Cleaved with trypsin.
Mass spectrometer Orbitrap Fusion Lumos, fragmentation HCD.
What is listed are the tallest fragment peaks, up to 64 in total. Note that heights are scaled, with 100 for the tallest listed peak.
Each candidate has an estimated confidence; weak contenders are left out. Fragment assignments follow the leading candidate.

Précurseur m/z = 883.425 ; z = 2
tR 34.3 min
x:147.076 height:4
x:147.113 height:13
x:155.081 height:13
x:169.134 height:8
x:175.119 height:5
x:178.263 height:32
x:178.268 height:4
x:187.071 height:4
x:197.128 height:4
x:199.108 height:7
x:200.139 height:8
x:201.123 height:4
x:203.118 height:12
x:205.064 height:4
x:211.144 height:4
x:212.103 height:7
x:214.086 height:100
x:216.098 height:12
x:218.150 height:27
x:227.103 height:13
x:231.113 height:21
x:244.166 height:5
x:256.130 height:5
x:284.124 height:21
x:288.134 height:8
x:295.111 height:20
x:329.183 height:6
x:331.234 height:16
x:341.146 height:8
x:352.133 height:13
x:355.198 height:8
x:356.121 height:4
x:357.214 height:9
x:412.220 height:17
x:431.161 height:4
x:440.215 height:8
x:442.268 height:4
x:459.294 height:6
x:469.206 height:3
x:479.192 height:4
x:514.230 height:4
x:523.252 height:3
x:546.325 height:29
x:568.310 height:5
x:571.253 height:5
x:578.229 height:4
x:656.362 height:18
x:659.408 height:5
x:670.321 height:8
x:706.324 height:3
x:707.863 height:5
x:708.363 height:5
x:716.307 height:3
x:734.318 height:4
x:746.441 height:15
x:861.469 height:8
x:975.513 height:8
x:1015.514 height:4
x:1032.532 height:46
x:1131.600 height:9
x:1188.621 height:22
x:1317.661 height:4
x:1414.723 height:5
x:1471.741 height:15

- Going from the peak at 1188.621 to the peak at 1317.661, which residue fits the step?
  The interval measures 129.040 and matches glutamate (E), residue mass 129.043.

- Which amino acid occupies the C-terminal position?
  Lysine (K).

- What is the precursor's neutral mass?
  It comes to 1764.835 Da, via (m/z − 1.00728) × 2.

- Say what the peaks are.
  - y1+ +K, 147.11
- y2+ +A, 218.15
- y3+ +I, 331.23
- y4+ +Q, 459.29
- y5+ +S, 546.33
- y6+ +I, 659.41
- y7+ +S, 746.44
- y8+ +D, 861.47
- y9+ +N, 975.51
- y10+ +G, 1032.53
- y11+ +V, 1131.60
- y12+ +G, 1188.62
- y13+ +E, 1317.66
- y14+ +P, 1414.72
- y14++, 707.86
- y15+ +G, 1471.74
- b2+ +FM[Oxidation], 295.11
- b3+ +G, 352.13
- b5+ +PE, 578.23
- b7+ +GV, 734.32
- y2-H2O+, 200.14
- y2-NH3+, 201.12
- y4-NH3+, 442.27
- y10-NH3+, 1015.51
- b2-CH4SO+, 231.11
- b3-CH4SO+, 288.13
- b5-CH4SO+, 514.23
- b6-CH4SO+, 571.25
- b7-CH4SO+, 670.32
- b7-H2O+, 716.31
- a7+, 706.32
- int(GP), 155.08
- int(EG), 187.07
- int(PE-CO), 199.11
- int(M[Oxidation]G), 205.06
- int(SQ), 216.10
- int(PE), 227.10
- int(GPE), 284.12
- int(ISQ), 329.18
- int(GPEG), 341.15
- int(M[Oxidation]GPE), 431.16
- int(PEGVG), 440.22
- y14++ isotope, 708.36

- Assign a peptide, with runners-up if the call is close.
  FM[Oxidation]GPEGVGNDSISQIAK
Probability: 99%

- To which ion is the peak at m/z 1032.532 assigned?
  At m/z 1032.532 the ion is y10+, which denotes the last 10 residues (GNDSISQIAK), charge 1+.